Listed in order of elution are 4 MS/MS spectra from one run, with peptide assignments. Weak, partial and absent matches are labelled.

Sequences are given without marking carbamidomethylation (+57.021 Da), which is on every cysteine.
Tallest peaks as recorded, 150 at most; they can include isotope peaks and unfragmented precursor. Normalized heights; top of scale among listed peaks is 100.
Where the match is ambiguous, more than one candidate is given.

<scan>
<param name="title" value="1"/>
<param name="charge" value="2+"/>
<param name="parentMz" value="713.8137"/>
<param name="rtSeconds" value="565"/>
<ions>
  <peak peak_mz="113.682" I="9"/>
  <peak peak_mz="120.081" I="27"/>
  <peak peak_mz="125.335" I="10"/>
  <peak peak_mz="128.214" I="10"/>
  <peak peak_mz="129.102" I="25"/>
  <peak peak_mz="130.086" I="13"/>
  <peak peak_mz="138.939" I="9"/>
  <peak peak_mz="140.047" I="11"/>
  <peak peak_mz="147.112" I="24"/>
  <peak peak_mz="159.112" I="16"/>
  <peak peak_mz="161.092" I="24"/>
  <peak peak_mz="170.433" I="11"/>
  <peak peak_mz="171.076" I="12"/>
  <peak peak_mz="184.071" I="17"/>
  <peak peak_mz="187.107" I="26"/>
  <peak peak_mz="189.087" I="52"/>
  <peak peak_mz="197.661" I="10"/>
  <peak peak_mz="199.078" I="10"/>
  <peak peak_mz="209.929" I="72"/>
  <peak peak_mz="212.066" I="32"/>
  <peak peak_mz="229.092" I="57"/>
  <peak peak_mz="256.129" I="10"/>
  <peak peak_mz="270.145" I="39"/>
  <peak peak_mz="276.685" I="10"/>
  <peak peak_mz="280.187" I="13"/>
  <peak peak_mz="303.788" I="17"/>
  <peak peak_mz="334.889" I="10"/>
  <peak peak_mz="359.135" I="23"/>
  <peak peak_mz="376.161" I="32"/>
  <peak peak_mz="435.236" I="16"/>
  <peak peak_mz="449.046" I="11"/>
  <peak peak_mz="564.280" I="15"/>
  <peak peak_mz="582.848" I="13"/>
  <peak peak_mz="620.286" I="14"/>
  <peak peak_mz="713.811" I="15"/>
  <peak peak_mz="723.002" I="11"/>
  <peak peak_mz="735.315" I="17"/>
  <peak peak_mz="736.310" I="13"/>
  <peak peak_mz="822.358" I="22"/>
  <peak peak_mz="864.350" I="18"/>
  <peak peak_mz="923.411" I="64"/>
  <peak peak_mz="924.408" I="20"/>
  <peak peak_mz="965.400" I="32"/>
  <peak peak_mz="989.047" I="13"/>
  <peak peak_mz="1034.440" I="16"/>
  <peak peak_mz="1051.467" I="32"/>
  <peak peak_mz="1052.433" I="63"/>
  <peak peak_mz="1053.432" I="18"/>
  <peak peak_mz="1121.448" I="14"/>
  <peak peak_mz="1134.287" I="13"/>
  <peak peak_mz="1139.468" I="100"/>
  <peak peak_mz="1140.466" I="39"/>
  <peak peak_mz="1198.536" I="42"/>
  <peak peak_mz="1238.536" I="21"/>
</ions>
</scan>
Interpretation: TSVSSTEDNTED(me)K [55%] or TSVSSTEDNTE(me)DK [30%] or other [15%]
The peaks do not settle the modification site.
Source protein: Titin-like (LOC116304391, A0A6P8ISM0)
Assignments, taking the likeliest candidate:
y1-H2O: 129.102
y1-NH3: 130.086
y1: 147.112
a2: 161.092
b2-H2O: 171.076
b2: 189.087
b3-H2O: 270.145
y5: 620.286
precursor++: 713.811
y6: 735.315
y7: 864.350
y8: 965.400
y9: 1052.433
y9 13C: 1053.432
y10-H2O: 1121.448
y10: 1139.468
y10 13C: 1140.466
y11: 1238.536

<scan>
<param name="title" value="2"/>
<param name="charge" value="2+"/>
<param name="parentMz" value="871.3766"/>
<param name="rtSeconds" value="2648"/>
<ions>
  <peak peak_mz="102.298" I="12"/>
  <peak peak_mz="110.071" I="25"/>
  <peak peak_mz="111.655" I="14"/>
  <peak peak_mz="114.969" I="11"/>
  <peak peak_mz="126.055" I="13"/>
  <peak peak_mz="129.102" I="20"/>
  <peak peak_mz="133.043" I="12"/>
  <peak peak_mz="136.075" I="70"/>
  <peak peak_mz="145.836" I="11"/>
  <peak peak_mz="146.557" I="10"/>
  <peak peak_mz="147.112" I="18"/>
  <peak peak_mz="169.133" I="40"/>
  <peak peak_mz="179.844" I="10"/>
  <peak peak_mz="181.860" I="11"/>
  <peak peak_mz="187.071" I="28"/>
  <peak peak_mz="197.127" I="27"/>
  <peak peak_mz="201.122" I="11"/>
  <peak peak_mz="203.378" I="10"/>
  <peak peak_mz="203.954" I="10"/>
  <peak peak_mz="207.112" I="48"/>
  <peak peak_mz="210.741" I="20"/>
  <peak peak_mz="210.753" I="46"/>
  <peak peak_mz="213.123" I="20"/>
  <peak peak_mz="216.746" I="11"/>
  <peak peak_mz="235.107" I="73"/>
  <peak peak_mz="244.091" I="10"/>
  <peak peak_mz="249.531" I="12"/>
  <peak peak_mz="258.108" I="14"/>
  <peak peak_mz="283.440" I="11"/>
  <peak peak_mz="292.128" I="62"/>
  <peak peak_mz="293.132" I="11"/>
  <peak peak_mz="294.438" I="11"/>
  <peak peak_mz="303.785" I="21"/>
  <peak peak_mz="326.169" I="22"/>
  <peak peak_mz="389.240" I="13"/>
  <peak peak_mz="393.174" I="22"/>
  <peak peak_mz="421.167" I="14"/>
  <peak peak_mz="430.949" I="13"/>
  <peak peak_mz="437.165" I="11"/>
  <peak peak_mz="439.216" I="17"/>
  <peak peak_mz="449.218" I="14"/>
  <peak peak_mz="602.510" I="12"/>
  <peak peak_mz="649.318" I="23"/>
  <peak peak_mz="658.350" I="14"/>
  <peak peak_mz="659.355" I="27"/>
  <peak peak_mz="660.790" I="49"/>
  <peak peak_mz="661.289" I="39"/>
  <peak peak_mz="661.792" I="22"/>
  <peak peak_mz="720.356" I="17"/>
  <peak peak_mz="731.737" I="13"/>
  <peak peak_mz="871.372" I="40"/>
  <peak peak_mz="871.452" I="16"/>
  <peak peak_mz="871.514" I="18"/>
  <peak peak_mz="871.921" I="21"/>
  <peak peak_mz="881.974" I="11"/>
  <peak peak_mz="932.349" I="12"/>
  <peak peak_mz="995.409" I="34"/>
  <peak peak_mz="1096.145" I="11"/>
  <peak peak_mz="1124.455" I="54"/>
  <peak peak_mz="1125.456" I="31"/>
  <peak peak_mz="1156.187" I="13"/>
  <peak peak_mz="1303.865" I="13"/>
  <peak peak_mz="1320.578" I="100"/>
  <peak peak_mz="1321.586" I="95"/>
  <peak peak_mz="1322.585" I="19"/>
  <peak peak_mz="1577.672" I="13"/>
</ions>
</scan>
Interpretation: YAGEPVECDAMELEK as its M+1 isotope [99%]
Elemental formula: C73H113N17O28S2
Bond coverage: 10 of 14
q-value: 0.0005
Source protein: Threonine-rich protein-like (LOC116308484, A0A6P8J414)
Assignments:
y1-H2O: 129.102
imm. C(cam): 133.043
imm. Y: 136.075
y1: 147.112
internal PV-CO: 169.133
internal GE: 187.071
internal PV: 197.127
a2: 207.112
b2: 235.107
internal AGE: 258.108
b3: 292.128
b3 13C: 293.132
internal EPV: 326.169
y3: 389.240
a4: 393.174
b4: 421.167
y5: 649.318
y11++: 660.790
y11++ 13C: 661.289
y11++ 13C2: 661.792
y6: 720.356
y8: 995.409
y9: 1124.455
y9 13C: 1125.456
y11: 1320.578
y11 13C: 1321.586
y11 13C2: 1322.585
y14: 1577.672

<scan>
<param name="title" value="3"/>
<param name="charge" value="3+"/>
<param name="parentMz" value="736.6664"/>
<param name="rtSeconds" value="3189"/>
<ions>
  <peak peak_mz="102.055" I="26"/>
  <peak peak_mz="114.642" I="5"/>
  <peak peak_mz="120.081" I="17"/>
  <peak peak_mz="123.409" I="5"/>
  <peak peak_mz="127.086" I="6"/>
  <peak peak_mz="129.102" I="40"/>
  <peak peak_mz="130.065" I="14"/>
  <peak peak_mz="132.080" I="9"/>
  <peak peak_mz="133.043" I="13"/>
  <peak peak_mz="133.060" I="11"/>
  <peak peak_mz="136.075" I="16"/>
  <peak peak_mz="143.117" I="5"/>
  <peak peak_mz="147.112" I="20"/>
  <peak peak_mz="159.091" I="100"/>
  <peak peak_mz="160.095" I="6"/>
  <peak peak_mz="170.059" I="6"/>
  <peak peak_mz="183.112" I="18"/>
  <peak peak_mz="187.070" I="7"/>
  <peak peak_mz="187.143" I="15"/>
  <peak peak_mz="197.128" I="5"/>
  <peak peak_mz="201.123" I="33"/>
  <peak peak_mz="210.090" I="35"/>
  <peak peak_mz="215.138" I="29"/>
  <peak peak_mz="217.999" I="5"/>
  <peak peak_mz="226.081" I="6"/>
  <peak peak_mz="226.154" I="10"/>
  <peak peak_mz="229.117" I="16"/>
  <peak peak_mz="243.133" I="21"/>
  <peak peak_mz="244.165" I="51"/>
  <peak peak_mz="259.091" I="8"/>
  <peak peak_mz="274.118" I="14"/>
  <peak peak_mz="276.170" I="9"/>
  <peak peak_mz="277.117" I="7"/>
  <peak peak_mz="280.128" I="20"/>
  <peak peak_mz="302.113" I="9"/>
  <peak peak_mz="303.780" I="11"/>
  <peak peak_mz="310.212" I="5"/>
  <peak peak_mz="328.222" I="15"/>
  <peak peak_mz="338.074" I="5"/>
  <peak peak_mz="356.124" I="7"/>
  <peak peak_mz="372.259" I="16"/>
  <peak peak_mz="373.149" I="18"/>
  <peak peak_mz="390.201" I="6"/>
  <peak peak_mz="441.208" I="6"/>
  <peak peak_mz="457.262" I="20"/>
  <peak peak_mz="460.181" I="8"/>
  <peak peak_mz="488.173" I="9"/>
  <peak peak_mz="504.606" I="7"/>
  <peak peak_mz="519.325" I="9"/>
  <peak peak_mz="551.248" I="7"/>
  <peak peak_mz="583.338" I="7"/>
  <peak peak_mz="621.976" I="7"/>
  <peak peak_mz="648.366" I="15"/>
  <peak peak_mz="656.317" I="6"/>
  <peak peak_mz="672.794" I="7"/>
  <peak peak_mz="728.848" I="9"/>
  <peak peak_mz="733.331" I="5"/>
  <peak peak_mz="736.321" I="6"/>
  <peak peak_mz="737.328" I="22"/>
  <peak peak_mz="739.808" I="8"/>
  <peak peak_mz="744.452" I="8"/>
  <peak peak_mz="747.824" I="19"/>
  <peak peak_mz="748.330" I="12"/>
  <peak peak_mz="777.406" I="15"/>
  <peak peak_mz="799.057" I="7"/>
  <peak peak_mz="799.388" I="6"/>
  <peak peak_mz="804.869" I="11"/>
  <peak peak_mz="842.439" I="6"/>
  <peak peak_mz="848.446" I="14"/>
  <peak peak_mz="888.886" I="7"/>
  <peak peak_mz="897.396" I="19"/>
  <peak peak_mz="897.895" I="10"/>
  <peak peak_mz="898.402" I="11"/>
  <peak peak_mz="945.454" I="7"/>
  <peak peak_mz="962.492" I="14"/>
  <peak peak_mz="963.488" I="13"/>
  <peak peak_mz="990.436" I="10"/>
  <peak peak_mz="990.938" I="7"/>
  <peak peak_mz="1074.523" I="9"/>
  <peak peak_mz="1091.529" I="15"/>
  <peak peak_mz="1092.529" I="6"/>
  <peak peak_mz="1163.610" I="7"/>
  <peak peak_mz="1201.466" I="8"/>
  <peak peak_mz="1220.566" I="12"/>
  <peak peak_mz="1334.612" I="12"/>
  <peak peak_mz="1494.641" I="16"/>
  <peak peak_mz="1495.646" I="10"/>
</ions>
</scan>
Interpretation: LDWGEICNEENAEEFKPK [99%]
Elemental formula: C96H142N24O34S
Bond coverage: 14 of 17
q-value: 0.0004
Source protein: Failed axon connections homolog (LOC116292858, A0A6P8HM51)
Peptide ends: one end was not made by the enzyme
Assignments:
imm. E: 102.055
imm. F: 120.081
y1-H2O: 129.102
imm. C(cam): 133.043
y1: 147.112
imm. W: 159.091
imm. W 13C: 160.095
internal GE: 187.070
a2: 201.123
internal EI-CO: 215.138
y2-H2O: 226.154
b2: 229.117
internal EI: 243.133
y2: 244.165
internal EE: 259.091
internal IC: 274.118
internal FK: 276.170
internal EF: 277.117
internal DW: 302.113
y3: 372.259
internal WGE: 373.149
internal GEIC: 460.181
internal DWGE: 488.173
y4: 519.325
y5: 648.366
y12++: 747.824
y12++ 13C: 748.330
y6: 777.406
y7: 848.446
y15-NH3++: 888.886
y15++: 897.396
y15++ 13C: 897.895
y15++ 13C2: 898.402
y8-NH3: 945.454
y8: 962.492
y8 13C: 963.488
y16++: 990.436
y16++ 13C: 990.938
y9: 1091.529
y9 13C: 1092.529
y10: 1220.566
y11: 1334.612
y12: 1494.641
y12 13C: 1495.646

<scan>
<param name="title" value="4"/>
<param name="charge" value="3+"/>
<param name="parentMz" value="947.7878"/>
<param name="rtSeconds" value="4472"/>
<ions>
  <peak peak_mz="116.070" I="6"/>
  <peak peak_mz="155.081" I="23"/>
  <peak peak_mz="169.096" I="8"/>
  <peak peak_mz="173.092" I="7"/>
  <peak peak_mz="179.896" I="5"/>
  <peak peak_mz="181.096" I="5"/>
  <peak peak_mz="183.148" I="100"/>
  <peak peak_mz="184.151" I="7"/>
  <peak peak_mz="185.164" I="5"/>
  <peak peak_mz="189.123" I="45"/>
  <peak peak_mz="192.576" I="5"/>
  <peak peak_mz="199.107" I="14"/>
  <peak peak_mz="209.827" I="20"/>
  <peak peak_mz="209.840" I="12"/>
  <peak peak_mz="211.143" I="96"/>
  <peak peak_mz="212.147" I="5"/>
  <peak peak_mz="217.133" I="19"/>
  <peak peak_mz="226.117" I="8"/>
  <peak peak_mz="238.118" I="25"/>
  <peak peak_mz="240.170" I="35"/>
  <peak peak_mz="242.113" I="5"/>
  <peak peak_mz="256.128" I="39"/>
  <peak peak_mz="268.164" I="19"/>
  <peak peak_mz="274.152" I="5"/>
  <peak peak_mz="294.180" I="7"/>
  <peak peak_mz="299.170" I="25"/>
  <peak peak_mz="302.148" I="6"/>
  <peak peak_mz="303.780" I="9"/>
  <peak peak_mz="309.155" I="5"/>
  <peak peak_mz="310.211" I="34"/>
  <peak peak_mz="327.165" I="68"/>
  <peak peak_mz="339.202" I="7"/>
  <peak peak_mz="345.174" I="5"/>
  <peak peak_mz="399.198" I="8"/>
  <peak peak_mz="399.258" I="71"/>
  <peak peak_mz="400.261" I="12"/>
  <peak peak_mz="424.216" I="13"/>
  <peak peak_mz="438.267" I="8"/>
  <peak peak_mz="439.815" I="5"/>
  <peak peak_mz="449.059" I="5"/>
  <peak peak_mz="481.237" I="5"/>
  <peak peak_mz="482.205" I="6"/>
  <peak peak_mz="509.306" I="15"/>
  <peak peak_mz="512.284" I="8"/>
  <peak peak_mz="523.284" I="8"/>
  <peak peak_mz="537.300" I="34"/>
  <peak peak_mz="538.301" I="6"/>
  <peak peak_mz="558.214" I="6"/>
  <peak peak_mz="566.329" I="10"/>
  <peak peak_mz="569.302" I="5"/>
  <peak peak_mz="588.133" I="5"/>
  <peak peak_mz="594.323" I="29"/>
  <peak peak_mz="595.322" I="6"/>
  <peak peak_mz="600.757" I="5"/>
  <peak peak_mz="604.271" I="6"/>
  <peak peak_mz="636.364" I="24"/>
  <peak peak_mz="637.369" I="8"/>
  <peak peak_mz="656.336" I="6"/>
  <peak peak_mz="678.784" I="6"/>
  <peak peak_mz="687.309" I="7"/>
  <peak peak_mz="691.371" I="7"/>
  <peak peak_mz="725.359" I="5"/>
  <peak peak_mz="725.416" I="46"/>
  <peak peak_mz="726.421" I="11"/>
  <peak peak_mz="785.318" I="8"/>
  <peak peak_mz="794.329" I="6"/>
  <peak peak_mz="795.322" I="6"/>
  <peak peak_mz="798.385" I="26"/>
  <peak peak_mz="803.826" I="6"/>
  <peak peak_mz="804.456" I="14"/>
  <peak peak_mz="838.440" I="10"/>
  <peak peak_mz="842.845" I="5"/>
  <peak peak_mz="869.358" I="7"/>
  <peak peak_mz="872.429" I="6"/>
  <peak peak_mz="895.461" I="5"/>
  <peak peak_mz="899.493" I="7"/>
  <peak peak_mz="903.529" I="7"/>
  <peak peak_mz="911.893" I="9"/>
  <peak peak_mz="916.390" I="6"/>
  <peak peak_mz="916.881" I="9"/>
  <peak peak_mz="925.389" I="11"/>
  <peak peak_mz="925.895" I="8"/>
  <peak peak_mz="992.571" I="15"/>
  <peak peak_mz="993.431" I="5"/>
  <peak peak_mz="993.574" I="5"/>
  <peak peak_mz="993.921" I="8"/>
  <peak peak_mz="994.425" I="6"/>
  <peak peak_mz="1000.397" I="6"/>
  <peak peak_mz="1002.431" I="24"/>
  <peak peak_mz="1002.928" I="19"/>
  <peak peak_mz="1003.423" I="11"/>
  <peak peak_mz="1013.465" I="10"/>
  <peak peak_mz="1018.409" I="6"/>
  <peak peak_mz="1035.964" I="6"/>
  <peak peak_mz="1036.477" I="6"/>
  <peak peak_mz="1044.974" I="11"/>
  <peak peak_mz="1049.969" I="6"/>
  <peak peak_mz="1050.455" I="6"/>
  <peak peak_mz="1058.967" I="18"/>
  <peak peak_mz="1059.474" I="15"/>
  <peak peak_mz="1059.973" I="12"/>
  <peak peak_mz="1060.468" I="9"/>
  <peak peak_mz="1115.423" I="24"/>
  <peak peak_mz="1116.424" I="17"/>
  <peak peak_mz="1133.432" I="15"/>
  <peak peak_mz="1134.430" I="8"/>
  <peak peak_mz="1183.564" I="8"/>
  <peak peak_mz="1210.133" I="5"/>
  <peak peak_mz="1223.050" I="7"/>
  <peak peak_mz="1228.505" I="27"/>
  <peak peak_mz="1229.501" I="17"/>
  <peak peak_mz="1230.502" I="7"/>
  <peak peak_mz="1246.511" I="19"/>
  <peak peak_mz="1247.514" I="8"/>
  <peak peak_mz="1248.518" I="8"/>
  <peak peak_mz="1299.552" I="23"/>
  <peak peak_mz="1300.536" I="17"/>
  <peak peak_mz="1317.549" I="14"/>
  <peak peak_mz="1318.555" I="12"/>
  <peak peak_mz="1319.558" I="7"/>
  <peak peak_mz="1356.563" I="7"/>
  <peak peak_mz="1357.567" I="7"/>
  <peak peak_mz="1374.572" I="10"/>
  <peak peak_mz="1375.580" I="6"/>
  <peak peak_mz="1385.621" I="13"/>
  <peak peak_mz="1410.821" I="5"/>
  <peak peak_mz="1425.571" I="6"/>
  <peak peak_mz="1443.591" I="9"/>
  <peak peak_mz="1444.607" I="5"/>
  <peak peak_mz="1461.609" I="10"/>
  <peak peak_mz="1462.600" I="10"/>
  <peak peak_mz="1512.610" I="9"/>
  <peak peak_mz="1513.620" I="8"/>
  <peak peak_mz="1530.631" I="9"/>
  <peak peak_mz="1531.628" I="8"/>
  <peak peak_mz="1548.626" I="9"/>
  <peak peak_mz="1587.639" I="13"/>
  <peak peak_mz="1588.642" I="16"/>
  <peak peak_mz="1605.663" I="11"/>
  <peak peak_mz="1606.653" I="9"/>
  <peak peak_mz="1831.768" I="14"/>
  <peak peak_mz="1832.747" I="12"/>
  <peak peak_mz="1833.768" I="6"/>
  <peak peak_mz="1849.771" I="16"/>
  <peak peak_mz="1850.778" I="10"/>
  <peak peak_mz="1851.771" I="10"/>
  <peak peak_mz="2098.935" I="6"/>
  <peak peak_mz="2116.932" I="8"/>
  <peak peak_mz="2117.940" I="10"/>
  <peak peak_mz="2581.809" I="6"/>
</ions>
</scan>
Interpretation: EPICFSH(ox)MDIAGSSGPFPGIPTGAPIVA [60%] or EPICFSHM(ox)DIAGSSGPFPGIPTGAPIVA [25%] or other [15%]
The peaks do not settle the modification site.
Source protein: Aminopeptidase W07G4.4 (LOC116302420, A0A6P8IMG4)
Assignments, taking the likeliest candidate:
y2: 189.123
a2: 199.107
internal GAP: 226.117
internal PTG-H2O: 238.118
internal SGP: 242.113
internal PTG: 256.128
internal PGI: 268.164
internal GPF: 302.148
internal PIV: 310.211
internal PTGA: 327.165
internal GAPI: 339.202
internal GPFP: 399.198
y4: 399.258
y4 13C: 400.261
internal PTGAP: 424.216
b4-H2O: 482.205
internal PFPGI: 512.284
internal PGIPTG: 523.284
internal PTGAPI: 537.300
internal PTGAPI 13C: 538.301
b9-H2O++: 558.214
b12-H2O++: 678.784
y8: 725.416
y8 13C: 726.421
b15-H2O++: 794.329
b16-H2O++: 842.845
b7-H2O: 869.358
b17-H2O++: 916.390
b17++: 925.389
b17++ 13C: 925.895
y11: 992.571
b19-H2O++: 993.431
y11 13C: 993.574
b8-H2O: 1000.397
b19++: 1002.431
b19++ 13C: 1002.928
b19++ 13C2: 1003.423
b8: 1018.409
b20-H2O++: 1049.969
b20++: 1058.967
b20++ 13C: 1059.474
b20++ 13C2: 1059.973
b20++ 13C3: 1060.468
b9-H2O: 1115.423
b9-H2O 13C: 1116.424
b9: 1133.432
b9 13C: 1134.430
b10-H2O: 1228.505
b10-H2O 13C: 1229.501
b10-H2O 13C2: 1230.502
b10: 1246.511
b10 13C: 1247.514
b10 13C2: 1248.518
b11-H2O: 1299.552
b11: 1317.549
b11 13C: 1318.555
b11 13C2: 1319.558
b12-H2O: 1356.563
b12-H2O 13C: 1357.567
b12: 1374.572
b12 13C: 1375.580
b13-H2O: 1443.591
b13-H2O 13C: 1444.607
b13: 1461.609
b13 13C: 1462.600
b14-H2O: 1530.631
b14-H2O 13C: 1531.628
b14: 1548.626
b15-H2O: 1587.639
b15-H2O 13C: 1588.642
b15: 1605.663
b15 13C: 1606.653
b17-H2O: 1831.768
b17: 1849.771
b17 13C: 1850.778
b17 13C2: 1851.771
b20-H2O: 2098.935
b20: 2116.932
b20 13C: 2117.940

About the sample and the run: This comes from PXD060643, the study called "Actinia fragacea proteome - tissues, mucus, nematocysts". Derived from Actinia fragacea. Experimental condition: extract: SDT buffer protein extract, trypsin digest. Protease used: trypsin. The instrument was Q Exactive HF, and the fragmentation method was HCD.